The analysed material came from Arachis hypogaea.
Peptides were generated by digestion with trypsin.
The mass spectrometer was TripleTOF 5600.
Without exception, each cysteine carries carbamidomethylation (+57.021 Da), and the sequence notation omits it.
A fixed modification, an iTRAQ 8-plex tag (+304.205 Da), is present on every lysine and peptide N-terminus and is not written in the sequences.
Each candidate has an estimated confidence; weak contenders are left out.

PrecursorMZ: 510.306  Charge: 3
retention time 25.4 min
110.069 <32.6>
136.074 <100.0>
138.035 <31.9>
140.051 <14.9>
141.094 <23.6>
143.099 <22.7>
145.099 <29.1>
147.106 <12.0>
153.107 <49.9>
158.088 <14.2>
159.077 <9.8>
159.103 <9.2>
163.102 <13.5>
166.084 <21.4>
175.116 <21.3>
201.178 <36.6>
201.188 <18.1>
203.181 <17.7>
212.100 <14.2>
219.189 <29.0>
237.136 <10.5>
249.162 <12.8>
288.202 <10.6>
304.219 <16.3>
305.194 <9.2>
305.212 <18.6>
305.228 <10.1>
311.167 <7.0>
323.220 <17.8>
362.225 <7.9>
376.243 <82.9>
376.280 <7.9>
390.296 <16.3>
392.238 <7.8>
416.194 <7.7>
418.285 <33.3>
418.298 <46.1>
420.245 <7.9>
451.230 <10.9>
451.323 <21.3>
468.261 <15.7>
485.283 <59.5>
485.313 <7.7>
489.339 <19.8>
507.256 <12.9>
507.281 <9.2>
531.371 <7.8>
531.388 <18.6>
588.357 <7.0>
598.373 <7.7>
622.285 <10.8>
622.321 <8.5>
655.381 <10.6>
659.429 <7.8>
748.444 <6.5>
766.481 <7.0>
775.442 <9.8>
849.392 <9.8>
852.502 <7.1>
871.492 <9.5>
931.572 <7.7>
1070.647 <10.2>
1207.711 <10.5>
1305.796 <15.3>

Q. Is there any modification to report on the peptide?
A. No.

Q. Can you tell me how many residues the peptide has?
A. Residue count: 12.

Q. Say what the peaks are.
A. y1 = 175.116; tag ion = 305.212; a1 = 390.296; b1 = 418.298; y4-NH3 = 468.261; y4 = 485.283; b2 = 531.388; y5 = 598.373; y6 = 655.381; b3 = 659.429

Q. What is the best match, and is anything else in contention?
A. ILQGGTGIPNVR - very high

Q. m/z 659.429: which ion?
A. The peak at m/z 659.429 belongs to b3, i.e. the first 3 residues (ILQ), charge 1+.

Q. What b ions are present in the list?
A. b1, b2 and b3.

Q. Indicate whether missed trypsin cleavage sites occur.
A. Missed sites: 0.

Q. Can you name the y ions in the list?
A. y1, y4, y5 and y6.